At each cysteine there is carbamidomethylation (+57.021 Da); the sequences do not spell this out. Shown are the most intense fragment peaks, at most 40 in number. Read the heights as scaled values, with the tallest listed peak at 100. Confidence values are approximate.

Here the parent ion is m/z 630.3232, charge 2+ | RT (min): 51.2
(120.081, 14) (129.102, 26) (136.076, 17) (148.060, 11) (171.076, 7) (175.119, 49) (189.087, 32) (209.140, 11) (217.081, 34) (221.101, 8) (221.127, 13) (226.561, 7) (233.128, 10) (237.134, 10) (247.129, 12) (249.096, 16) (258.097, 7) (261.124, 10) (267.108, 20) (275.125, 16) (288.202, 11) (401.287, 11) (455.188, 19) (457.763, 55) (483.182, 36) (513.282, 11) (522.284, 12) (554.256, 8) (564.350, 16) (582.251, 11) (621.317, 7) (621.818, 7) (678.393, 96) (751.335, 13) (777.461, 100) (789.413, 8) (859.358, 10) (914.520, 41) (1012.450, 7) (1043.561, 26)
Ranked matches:
- SEEHVNYLIR (99%)
Formula: C55H86N16O18; Protein match: Uridylate kinase (pyrH, H9UCA6); Residues: 23-32; Observed mass: 1258.632 Da; Termini: one end was not made by the enzyme; Order taken from the database: S1-E2
Assignments:
(120.081, 14)[unknown] (129.102, 26)[unknown] (136.076, 17)[Imm-Y] (148.060, 11)[unknown] (171.076, 7)[unknown] (175.119, 49)[y1] (189.087, 32)[a2] (209.140, 11)[int(HV-CO)] (217.081, 34)[b2] (221.101, 8)[unknown] (221.127, 13)[unknown] (226.561, 7)[unknown] (233.128, 10)[unknown] (237.134, 10)[int(HV)] (247.129, 12)[unknown] (249.096, 16)[int(EH-H2O)] (258.097, 7)[unknown] (261.124, 10)[unknown] (267.108, 20)[int(EH)] (275.125, 16)[unknown] (288.202, 11)[y2] (401.287, 11)[y3] (455.188, 19)[a4] (457.763, 55)[y7²⁺] (483.182, 36)[b4] (513.282, 11)[y8-H2O²⁺] (522.284, 12)[y8²⁺] (554.256, 8)[a5] (564.350, 16)[y4] (582.251, 11)[b5] (621.317, 7)[precursor-H2O²⁺] (621.818, 7)[precursor-H2O²⁺+i] (678.393, 96)[y5] (751.335, 13)[unknown] (777.461, 100)[y6] (789.413, 8)[unknown] (859.358, 10)[b7] (914.520, 41)[y7] (1012.450, 7)[unknown] (1043.561, 26)[y8]

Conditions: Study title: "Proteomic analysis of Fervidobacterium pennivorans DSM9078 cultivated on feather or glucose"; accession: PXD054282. Sampled organism(s): Fervidobacterium pennivorans DSM 9078. Conditions of this sample: strain: DSM 9078; genome: CP003260. Protein digestion was performed with trypsin. Instrument: Orbitrap Exploris 480.